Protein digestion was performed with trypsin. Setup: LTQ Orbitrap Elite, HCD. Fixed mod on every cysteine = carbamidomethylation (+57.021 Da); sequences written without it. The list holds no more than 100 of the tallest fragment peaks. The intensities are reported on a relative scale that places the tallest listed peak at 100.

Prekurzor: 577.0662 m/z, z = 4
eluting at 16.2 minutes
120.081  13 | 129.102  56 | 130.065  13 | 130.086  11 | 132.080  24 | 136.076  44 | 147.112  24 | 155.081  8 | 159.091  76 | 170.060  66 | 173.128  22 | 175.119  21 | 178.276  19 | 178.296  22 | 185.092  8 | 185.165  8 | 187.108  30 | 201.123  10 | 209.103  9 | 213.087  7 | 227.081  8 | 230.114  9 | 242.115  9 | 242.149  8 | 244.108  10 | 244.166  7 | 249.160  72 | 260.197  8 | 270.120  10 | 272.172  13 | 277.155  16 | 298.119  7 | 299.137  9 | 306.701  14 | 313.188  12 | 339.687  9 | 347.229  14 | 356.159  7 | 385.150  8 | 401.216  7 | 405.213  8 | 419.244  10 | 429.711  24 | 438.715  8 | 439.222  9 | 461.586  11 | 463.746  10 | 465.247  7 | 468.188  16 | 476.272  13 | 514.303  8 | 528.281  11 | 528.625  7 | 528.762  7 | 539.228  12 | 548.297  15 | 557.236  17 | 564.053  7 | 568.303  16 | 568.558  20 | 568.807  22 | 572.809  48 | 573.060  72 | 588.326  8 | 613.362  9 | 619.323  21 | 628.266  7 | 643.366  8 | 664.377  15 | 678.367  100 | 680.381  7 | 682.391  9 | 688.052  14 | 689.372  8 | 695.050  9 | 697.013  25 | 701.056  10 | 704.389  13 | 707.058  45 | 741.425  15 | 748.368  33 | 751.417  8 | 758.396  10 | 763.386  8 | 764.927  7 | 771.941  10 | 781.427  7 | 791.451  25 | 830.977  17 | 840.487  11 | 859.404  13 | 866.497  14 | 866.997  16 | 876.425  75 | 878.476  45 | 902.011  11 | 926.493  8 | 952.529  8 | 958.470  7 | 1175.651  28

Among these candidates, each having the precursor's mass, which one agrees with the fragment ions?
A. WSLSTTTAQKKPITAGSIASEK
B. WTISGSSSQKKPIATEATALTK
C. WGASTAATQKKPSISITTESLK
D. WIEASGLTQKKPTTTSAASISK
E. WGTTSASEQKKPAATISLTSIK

Option C. Matches among the b and y ions: 3 for A, 3 for B, 17 for C, 4 for D and 6 for E.

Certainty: confident
Ion assignments:
  678.367 y6
  159.091 imm. W
  573.060 precursor-NH3++++ M+1
  129.102 y1-H2O
  572.809 precursor-NH3++++
  878.476 y8
  707.058 y21+++
  1175.651 y11
  791.451 y7
  147.112 y1
  830.977 y15++
  866.997 y16++ M+1
  664.377 y19+++
  688.052 y20+++
  347.229 y3
  866.497 y16++
  476.272 y4
  313.188 internal KPS
  902.011 y17++
  130.086 y1-NH3
  244.108 b2
  771.941 y14-NH3++
  339.687 y6++
  260.197 y2
  588.326 y11++
  643.366 y12-H2O++
Probable co-eluting peptide: YIQEAEMLR (2+, m/z 576.79): y1 175.119, b2 277.155, b3 405.213, y3 419.244, y5 619.323, y6 748.368, y7 876.425